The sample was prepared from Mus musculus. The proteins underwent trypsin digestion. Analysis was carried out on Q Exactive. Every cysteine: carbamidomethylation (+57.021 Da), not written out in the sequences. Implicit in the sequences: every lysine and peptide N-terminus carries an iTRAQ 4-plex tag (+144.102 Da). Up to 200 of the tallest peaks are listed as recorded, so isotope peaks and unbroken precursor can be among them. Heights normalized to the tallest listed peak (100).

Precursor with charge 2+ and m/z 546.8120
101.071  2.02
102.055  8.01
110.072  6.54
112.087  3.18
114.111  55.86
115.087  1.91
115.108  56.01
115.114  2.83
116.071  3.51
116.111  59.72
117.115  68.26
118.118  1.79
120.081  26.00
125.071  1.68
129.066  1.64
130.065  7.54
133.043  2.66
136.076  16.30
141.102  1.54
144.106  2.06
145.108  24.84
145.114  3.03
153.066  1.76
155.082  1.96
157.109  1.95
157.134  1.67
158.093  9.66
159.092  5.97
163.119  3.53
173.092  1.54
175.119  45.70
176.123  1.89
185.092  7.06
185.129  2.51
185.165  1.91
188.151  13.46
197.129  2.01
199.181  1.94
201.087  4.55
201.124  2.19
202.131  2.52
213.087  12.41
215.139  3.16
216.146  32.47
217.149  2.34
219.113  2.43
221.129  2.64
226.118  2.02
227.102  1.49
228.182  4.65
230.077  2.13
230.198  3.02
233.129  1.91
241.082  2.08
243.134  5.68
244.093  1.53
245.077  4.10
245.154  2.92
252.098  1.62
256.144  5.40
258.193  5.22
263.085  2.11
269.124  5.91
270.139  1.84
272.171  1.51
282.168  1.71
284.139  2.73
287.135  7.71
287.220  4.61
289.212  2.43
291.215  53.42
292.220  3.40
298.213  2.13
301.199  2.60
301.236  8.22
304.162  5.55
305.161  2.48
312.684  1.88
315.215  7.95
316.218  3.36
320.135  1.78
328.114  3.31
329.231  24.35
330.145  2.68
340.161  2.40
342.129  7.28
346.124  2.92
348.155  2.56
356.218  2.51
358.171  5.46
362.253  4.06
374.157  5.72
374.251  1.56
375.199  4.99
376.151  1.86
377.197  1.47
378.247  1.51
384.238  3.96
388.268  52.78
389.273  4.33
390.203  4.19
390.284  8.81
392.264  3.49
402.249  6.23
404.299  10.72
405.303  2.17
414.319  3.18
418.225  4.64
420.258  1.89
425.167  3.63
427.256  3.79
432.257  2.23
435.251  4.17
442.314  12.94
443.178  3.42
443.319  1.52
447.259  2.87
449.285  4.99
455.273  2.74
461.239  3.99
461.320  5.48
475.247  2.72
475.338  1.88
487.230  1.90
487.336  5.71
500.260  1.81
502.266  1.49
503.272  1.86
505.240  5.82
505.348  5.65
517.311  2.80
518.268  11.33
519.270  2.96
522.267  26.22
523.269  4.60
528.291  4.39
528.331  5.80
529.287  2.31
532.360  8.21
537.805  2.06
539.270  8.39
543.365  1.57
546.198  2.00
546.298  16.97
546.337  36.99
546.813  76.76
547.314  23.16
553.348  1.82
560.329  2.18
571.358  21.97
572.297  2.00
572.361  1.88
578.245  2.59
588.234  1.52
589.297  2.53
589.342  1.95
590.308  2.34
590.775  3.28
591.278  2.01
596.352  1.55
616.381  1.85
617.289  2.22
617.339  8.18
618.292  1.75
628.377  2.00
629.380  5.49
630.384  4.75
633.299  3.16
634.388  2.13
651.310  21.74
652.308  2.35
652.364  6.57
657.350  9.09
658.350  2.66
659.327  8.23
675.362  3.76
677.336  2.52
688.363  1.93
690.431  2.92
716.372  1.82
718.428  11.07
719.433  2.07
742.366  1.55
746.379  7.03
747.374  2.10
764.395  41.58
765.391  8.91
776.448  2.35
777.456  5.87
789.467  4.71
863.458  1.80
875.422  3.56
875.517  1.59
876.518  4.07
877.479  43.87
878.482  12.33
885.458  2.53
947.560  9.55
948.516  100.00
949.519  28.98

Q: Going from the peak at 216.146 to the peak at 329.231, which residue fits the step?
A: gap=113.085; residue=leucine or isoleucine (L/I); residue mass=113.084

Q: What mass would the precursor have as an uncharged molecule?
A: A neutral mass of 1091.609 Da follows from (m/z − 1.00728) × 2.

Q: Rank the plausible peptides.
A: AILEFAER
ID confidence: very strong, 99%

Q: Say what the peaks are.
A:
  102.055 immonium E
  112.087 immonium R-NH3
  114.111 tag reporter
  115.108 tag reporter
  115.114 tag reporter
  116.111 tag reporter
  117.115 tag reporter
  118.118 tag reporter iso1
  120.081 immonium F
  145.108 whole tag
  157.109 y1-H2O
  158.093 y1-NH3
  175.119 y1
  176.123 y1 iso1
  188.151 a1
  216.146 b1
  217.149 b1 iso1
  287.135 y2-NH3
  301.236 a2
  304.162 y2
  329.231 b2
  330.145 internal EFA-H2O
  348.155 internal EFA
  356.218 internal ILE
  358.171 y3-NH3
  375.199 y3
  390.203 internal LEF
  414.319 a3
  442.314 b3
  443.319 b3 iso1
  461.239 internal LEFA
  505.240 y4-NH3
  522.267 y4
  523.269 y4 iso1
  537.805 precursor-H2O 2+
  543.365 a4
  546.813 precursor 2+
  547.314 precursor 2+ iso1
  553.348 b4-H2O
  571.358 b4
  572.361 b4 iso1
  633.299 y5-H2O
  651.310 y5
  652.308 y5 iso1
  690.431 a5
  718.428 b5
  719.433 b5 iso1
  746.379 y6-H2O
  764.395 y6
  789.467 b6
  877.479 y7
  878.482 y7 iso1

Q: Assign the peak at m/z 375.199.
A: m/z 375.199 is y3: the last 3 residues (AER), charge 1+.

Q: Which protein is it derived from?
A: Tyrosine-protein phosphatase non-receptor type 9 (Ptpn9, O35239), residues 570 to 577.

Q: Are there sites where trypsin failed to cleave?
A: None were missed.

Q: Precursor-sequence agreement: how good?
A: The theoretical value, m/z 546.8121, yields a relative error of -0.2 ppm.